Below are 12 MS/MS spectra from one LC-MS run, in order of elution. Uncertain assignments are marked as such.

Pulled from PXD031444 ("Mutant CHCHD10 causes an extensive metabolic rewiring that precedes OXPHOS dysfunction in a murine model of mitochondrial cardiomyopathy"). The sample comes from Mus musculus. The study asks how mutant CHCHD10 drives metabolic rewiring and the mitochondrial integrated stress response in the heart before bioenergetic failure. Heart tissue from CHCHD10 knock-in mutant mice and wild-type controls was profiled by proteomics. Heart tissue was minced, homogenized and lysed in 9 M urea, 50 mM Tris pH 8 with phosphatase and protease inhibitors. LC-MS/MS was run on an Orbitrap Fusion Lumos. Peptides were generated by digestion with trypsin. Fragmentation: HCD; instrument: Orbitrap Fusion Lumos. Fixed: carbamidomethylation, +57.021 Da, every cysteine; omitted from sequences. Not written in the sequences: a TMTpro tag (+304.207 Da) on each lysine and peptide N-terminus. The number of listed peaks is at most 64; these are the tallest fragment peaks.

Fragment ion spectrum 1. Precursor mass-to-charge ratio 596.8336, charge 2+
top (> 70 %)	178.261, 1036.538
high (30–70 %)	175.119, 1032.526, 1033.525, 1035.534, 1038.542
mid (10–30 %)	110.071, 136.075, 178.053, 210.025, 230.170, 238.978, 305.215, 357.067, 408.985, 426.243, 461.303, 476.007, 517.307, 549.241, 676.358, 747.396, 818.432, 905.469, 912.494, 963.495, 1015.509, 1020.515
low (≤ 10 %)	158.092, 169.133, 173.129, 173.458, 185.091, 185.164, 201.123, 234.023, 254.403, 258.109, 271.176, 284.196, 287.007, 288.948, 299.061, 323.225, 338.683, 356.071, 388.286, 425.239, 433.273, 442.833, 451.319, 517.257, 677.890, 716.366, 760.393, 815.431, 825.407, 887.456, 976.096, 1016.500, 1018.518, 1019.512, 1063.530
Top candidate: QNEAASIR (strong, 90%)
Formula: C43[13C]7H86N14[15N]2O17 | Intensity explained: 17%
Peak assignments:
175.119 y1
517.307 y5
760.393 y7
433.273 b1
676.358 b3
747.396 b4
818.432 b5
905.469 b6
158.092 y1-NH3
271.176 y2-NH3
887.456 b6-H2O
305.215 whole tag

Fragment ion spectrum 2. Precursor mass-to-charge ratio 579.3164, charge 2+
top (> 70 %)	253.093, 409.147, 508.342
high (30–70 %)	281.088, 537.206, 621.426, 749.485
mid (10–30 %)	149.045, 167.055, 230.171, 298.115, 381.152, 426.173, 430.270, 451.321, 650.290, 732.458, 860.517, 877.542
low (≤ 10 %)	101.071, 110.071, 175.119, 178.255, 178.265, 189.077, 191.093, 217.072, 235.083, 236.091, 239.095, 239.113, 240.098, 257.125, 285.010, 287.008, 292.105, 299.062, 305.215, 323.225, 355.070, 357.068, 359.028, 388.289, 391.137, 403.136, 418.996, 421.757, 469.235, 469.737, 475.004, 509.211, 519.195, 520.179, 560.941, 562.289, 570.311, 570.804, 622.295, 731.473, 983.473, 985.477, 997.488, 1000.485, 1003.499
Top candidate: no reliable match

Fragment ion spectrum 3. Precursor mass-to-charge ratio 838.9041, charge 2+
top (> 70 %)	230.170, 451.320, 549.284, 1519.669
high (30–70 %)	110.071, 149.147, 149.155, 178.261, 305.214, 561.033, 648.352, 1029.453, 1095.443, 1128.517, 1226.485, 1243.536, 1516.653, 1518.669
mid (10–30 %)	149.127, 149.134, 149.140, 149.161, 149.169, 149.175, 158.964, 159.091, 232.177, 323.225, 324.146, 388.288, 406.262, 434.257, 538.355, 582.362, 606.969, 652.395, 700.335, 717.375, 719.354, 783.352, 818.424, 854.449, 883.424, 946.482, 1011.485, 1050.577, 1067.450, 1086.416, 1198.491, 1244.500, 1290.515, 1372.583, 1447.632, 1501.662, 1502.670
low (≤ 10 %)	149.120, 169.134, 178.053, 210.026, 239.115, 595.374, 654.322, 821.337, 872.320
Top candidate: not identified
Part of the spectrum fits: DSM(ox)EVQWHEPVSDGGSK/3 at m/z 838.08, with y1 451.320, y2 538.355, y3 595.374, y4 652.395, b4 783.352, y6 854.449, y8 1050.577

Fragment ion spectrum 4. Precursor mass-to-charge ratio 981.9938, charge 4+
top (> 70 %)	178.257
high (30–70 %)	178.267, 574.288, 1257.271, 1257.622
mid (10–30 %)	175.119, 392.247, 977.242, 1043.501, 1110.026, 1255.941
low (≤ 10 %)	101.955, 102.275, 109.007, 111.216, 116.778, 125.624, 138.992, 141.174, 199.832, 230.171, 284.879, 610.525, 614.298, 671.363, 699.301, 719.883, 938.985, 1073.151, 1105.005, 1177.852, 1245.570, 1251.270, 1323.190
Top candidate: unassigned

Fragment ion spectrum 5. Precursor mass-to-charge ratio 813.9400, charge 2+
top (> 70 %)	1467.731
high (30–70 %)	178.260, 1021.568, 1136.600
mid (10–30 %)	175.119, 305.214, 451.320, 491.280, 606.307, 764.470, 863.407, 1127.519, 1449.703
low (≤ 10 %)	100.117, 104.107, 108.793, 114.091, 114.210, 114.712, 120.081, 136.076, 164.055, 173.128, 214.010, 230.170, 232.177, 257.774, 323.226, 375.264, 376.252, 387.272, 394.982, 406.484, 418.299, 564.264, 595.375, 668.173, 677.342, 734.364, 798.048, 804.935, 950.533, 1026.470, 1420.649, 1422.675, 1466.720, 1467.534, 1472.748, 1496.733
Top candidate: no peptide assigned

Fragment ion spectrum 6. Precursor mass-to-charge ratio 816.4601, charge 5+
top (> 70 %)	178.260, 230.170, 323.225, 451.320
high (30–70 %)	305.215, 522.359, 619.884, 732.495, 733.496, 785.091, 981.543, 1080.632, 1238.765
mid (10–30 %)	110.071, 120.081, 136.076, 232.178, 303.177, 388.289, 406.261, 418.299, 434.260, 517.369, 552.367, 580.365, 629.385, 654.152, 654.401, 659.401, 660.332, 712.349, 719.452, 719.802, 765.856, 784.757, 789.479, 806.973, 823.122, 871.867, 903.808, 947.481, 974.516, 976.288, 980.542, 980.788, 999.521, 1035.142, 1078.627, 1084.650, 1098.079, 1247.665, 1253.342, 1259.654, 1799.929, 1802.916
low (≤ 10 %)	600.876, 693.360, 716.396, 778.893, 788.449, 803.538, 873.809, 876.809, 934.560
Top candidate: none found

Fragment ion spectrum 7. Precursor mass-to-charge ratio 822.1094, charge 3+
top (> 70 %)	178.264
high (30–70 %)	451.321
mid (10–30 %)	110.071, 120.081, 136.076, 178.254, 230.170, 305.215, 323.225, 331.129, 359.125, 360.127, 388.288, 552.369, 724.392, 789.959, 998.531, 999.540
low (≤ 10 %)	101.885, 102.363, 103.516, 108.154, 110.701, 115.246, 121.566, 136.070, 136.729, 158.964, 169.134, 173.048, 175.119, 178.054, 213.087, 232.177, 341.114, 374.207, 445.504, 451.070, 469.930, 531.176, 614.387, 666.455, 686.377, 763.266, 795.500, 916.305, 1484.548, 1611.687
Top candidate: no confident match

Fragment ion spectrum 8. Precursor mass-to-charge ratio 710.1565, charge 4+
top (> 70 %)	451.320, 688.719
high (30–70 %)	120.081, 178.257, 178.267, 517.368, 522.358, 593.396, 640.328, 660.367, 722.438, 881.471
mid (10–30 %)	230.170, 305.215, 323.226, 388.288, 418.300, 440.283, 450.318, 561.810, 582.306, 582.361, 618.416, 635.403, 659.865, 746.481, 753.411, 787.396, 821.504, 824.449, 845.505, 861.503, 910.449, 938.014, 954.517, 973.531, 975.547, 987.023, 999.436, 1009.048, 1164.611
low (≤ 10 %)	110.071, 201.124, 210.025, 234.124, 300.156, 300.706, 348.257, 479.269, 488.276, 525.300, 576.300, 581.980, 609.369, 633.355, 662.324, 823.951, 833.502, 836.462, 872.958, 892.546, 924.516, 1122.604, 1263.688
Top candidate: unassigned

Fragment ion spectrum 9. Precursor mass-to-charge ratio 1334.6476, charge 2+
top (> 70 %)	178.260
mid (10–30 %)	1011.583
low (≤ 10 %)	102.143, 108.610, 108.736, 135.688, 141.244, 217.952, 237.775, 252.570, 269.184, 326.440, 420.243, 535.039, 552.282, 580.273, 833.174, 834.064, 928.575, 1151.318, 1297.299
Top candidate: DCPVSSYNEWDPLEEVIVGR (weak, 60%)
Peak assignments:
1011.583 y9
420.243 b1
580.273 b2
552.282 a2

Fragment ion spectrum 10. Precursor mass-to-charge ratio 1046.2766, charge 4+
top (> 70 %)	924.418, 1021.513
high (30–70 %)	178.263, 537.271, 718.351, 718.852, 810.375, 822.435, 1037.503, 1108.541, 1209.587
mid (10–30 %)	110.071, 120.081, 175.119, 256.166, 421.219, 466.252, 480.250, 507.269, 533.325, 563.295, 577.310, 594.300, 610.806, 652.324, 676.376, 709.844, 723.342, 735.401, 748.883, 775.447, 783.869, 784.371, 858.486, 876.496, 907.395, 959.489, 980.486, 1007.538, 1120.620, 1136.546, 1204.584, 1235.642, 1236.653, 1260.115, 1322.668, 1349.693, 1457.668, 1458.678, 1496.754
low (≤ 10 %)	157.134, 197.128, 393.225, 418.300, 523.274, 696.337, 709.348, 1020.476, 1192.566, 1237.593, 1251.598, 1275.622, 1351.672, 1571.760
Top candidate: no reliable match

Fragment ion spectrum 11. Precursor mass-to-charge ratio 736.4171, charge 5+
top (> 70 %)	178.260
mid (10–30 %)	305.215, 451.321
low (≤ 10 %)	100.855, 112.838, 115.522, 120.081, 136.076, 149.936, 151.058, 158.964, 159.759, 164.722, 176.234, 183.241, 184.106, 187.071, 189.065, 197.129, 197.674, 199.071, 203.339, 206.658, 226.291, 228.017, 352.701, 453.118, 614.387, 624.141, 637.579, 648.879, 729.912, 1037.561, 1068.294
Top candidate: unknown

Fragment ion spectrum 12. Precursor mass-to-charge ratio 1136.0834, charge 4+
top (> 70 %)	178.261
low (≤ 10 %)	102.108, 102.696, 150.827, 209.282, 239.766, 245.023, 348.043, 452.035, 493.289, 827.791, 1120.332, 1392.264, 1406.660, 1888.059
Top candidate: unassigned